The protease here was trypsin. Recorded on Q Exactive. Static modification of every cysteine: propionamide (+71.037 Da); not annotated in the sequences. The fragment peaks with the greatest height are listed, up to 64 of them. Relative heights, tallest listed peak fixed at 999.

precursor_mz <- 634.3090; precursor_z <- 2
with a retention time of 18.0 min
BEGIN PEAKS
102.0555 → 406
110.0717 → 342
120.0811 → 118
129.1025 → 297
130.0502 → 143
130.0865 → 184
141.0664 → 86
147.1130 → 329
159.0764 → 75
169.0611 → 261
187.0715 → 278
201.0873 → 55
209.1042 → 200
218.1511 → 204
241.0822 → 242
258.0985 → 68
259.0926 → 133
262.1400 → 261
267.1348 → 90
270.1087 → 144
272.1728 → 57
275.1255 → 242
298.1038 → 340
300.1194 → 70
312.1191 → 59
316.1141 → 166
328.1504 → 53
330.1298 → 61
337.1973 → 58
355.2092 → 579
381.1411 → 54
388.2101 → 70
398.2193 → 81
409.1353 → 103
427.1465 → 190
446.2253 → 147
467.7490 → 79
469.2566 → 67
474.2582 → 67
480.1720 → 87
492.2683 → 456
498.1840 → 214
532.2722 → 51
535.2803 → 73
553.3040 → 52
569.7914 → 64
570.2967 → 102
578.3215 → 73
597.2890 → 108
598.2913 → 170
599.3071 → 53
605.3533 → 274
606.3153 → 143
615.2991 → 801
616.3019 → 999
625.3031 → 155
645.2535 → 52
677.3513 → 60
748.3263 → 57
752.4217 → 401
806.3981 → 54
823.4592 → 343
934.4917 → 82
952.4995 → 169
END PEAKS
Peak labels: {"102.06": "a_1", "110.07": "immonium H", "120.08": "immonium F", "129.10": "y_1-H2O", "130.09": "y_1-NH3", "147.11": "y_1", "159.08": "a_2", "169.06": "b_2-H2O", "187.07": "b_2", "201.09": "int EA", "209.10": "int HA", "218.15": "y_2", "241.08": "int EE-H2O", "259.09": "int EE", "275.13": "int HH", "298.10": "b_3-H2O", "312.12": "int EEA-H2O", "316.11": "b_3", "330.13": "int EEA", "337.20": "y_3-H2O", "355.21": "y_3", "388.21": "int IHH", "398.22": "int FIH", "427.15": "b_4-H2O", "467.75": "y_8-H2O++", "469.26": "int AFIH", "474.26": "y_4-H2O", "492.27": "y_4", "498.18": "b_5-H2O", "532.27": "y_9-H2O++", "535.28": "int FIHH", "569.79": "y_10++", "605.35": "y_5", "625.30": "precursor-H2O++", "645.25": "b_6-H2O", "752.42": "y_6", "823.46": "y_7", "934.49": "y_8-H2O", "952.50": "y_8"}
Best candidate: EGEEAFIHHAK
How sure: high, 99%
Calculated mass: 1266.5993 Da | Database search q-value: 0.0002 | Order not fixed by the main ion series: none